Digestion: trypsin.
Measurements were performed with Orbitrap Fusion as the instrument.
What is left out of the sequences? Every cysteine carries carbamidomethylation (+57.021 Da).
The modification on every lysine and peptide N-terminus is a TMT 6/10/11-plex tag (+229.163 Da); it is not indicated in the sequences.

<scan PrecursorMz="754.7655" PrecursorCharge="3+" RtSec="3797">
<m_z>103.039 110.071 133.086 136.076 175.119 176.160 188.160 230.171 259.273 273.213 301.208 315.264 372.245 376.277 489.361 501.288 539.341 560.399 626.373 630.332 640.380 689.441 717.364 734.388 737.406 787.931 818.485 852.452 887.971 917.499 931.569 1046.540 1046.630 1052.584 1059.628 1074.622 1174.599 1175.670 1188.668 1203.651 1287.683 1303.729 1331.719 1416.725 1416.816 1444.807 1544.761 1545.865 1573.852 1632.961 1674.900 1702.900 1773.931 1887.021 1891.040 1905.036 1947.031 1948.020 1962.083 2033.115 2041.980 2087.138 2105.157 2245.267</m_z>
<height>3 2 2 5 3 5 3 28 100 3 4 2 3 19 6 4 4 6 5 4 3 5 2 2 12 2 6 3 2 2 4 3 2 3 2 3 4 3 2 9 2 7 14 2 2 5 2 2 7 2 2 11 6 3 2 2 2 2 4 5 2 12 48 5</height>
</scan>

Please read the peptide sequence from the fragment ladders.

From precursor m/z 754.7655 and charge 3+, the neutral mass comes to 2261.275 Da.

y ions, from the C-terminus, starting at water plus a proton (19.018):
y1 376.277: +357.259 = K(+229.16)
y2 489.361: +113.084 = L/I
y3 560.399: +71.038 = A
y4 689.441: +129.042 = E
y5 818.485: +129.044 = E
y6 931.569: +113.084 = L/I
y7 1059.628: +128.059 = Q
y8 1188.668: +129.040 = E
y10 1632.961: +444.293 = possibly K(+229.16) + S
y12 1891.040: +258.079 = tentatively E + E
y13 1962.083: +71.043 = A
Intact peptide (MH+) less the final y ion: 300.20 = A with the terminal +229.16

The b ions, taken from the N-terminus, build up from a proton (1.007):
b1 301.208: +300.201 = A with the terminal +229.16
b2 372.245: +71.037 = A
b3 501.288: +129.043 = E
b4 630.332: +129.044 = E
b5 717.364: +87.032 = S
b6 1074.622: +357.258 = K(+229.16)
b8 1331.719: +257.097 = possibly A + W, or C(+57.02) + P, or E + Q
b9 1444.807: +113.088 = L/I
b10 1573.852: +129.045 = E
b11 1702.900: +129.048 = E
b12 1773.931: +71.031 = A
b13 1887.021: +113.090 = L/I
End of the b ladder to MH+ - H2O: 357.25 = K(+229.16)

Peptide: AAEESKEQIEEALK | calculated mass: 2261.272 Da. Telling L from I takes more than these masses.

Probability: 0.99
Ions assigned: 230.171 (tag ion); 273.213 (a1); 301.208 (b1); 372.245 (b2); 376.277 (y1); 489.361 (y2); 501.288 (b3); 560.399 (y3); 630.332 (b4); 689.441 (y4); 717.364 (b5); 818.485 (y5); 931.569 (y6); 1046.630 (a6); 1059.628 (y7); 1074.622 (b6); 1188.668 (y8); 1303.729 (a8); 1331.719 (b8); 1416.816 (a9); 1444.807 (b9); 1545.865 (a10); 1573.852 (b10); 1632.961 (y10); 1674.900 (a11); 1702.900 (b11); 1773.931 (b12); 1887.021 (b13); 1891.040 (y12); 1962.083 (y13)